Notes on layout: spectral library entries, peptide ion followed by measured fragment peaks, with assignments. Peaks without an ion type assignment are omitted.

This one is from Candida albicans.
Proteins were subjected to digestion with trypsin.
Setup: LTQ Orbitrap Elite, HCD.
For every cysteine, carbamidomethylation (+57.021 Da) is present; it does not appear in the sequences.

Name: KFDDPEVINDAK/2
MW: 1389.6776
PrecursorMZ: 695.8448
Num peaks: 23
101.109 8 a1+
102.056 6 Imm-E
120.082 38 Imm-F
129.103 100 y1-H2O+
130.087 21 y1-NH3+
147.114 38 y1+
200.140 5 y2-H2O+
201.124 5 y2-NH3+
218.151 30 y2+
276.175 5 b2+
326.172 8 int(PEV)
333.179 6 y3+
391.199 8 b3+
447.222 17 y4+
506.228 21 b4+
560.309 10 y5+
659.382 6 y6+
668.325 7 int(PEVIND)
732.329 5 b6+
831.388 8 b7+
885.473 35 y8+
1115.531 10 y10+
1262.593 8 y11+
Confidence: 90%

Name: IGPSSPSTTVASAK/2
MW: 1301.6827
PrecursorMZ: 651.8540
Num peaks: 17
305.184 11 y3+
329.147 10 int(GPSS)
376.221 17 y4+
424.222 6 b5-H2O+
431.240 15 y9++
465.750 21 y10-H2O++
474.756 6 y10++
566.799 28 y12++
576.339 6 y6+
595.311 10 y13++
677.388 6 y7+
764.418 13 y8+
861.472 100 y9+
948.506 32 y10+
1035.537 31 y11+
1132.593 5 y12+
1189.613 9 y13+
Confidence: 99%

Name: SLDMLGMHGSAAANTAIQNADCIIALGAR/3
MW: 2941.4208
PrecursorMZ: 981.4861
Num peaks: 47
101.072 30 Imm-Q
110.072 13 Imm-H
157.135 11 int(AI-CO)
158.093 15 y1-NH3+
173.130 47 a2+
175.120 41 y1+
185.129 10 int(AI)
186.088 15 int(AN)
198.089 27 int(NT-H2O)
201.125 29 b2+
216.099 23 int(NT)
242.151 24 int(IQ)
243.111 17 int(QN)
269.126 23 int(ANT-H2O)
286.153 10 y3-NH3+
287.135 13 int(ANT)
303.179 95 y3+
316.152 53 b3+
416.264 45 y4+
429.175 12 int(QNAD)
487.302 78 y5+
600.387 57 y6+
642.338 14 y12-H2O++
713.471 27 y7+
720.328 49 b15-H2O++
729.333 31 b15++
755.849 14 b16-H2O++
756.345 18 b16-NH3++
873.502 55 y8+
885.403 15 b8+
988.530 70 y9+
1029.456 13 b10+
1059.569 58 y10+
1100.490 21 b11+
1156.595 14 y11-NH3+
1171.528 38 b12+
1173.609 100 y11+
1242.569 35 b13+
1283.657 11 y12-H2O+
1284.645 46 y12-NH3+
1301.672 72 y12+
1356.621 20 b14+
1414.756 35 y13+
1485.796 14 y14+
1511.669 11 b16-NH3+
1528.696 27 b16+
1641.789 20 b17+
Confidence: 99%

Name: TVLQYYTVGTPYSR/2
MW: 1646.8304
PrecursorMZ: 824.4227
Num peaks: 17
101.072 27 Imm-Q
136.076 47 Imm-Y
173.129 100 a2+
175.120 27 y1+
201.125 99 b2+
314.210 16 b3+
405.215 11 int(LQY)
442.269 11 b4+
505.243 14 y4-NH3+
522.271 41 y4+
680.339 66 y6+
779.409 28 y7+
880.458 55 y8+
1043.522 80 y9+
1206.584 66 y10+
1334.642 25 y11+
1447.727 17 y12+
Confidence: 90%

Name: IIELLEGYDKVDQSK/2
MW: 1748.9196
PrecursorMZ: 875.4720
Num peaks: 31
101.071 10 Imm-Q
102.056 5 Imm-E
129.103 29 y1-H2O+
130.087 9 y1-NH3+
136.077 6 Imm-Y
147.114 25 y1+
199.182 86 a2+
227.177 78 b2+
234.147 15 y2+
338.209 5 b3-H2O+
344.196 6 y3-H2O+
356.220 100 b3+
362.206 8 y3+
441.310 8 a4+
469.305 33 b4+
477.233 19 y4+
485.266 5 int(ELLE)
576.302 11 y5+
641.324 8 y11++
697.869 7 y12++
704.393 15 y6+
762.393 10 y13++
818.929 6 y14++
819.433 16 y7+
982.487 7 y8+
1039.509 40 y9+
1150.544 12 y10-H2O+
1168.553 36 y10+
1281.643 26 y11+
1394.714 12 y12+
1523.758 15 y13+
Confidence: 99%

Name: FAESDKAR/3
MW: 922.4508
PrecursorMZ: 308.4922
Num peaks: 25
102.056 10 Imm-E
112.088 1 Imm-R-NH3
120.082 100 Imm-F
158.093 2 y1-NH3+
173.093 18 int(AE-CO)
175.120 13 y1+
179.117 2 y3-NH3++
187.630 2 y3++
191.119 3 a2+
201.088 7 int(AE)
219.113 1 b2+
245.144 1 y4++
246.158 9 y2+
288.660 7 y5++
344.176 12 y6-H2O++
353.181 2 y6++
357.226 1 y3-NH3+
374.253 12 y3+
388.701 4 y7++
489.280 5 y4+
558.303 1 y5-H2O+
559.287 2 y5-NH3+
576.313 19 y5+
687.346 1 y6-H2O+
705.358 4 y6+
Confidence: 99%